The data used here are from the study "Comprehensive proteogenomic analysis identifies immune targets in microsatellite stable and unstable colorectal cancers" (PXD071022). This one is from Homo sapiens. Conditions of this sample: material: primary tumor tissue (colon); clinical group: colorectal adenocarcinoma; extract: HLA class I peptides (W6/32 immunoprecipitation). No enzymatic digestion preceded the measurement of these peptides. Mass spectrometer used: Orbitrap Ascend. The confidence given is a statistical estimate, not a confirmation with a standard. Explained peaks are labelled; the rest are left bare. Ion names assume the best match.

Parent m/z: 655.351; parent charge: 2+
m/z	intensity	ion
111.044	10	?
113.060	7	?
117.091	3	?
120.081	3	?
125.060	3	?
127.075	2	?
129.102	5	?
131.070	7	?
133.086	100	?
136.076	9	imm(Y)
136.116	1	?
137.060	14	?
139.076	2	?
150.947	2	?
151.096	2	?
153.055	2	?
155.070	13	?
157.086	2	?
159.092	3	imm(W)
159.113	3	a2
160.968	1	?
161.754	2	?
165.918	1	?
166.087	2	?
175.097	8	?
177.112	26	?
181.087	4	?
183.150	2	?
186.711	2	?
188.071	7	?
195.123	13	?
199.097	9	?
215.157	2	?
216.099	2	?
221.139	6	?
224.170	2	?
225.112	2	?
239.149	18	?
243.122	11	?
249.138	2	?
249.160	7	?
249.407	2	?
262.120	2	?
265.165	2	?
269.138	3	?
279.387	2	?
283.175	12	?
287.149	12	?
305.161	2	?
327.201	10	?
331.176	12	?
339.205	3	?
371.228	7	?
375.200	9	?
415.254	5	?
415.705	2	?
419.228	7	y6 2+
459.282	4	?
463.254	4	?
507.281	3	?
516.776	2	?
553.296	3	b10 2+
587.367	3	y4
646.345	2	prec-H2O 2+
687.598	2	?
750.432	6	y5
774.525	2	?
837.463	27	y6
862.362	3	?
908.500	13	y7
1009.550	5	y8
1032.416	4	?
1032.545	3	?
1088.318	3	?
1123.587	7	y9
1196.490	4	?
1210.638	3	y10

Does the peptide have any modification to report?
No modification to report.

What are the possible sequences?
VSNTASYLRLW, probability 0.99

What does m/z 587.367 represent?
For m/z 587.367, the assignment is y4: the last 4 residues (LRLW), charge 1+.

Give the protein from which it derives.
V-type proton ATPase 116 kDa subunit a 3 (TCIRG1, Q13488), residues 728 to 738.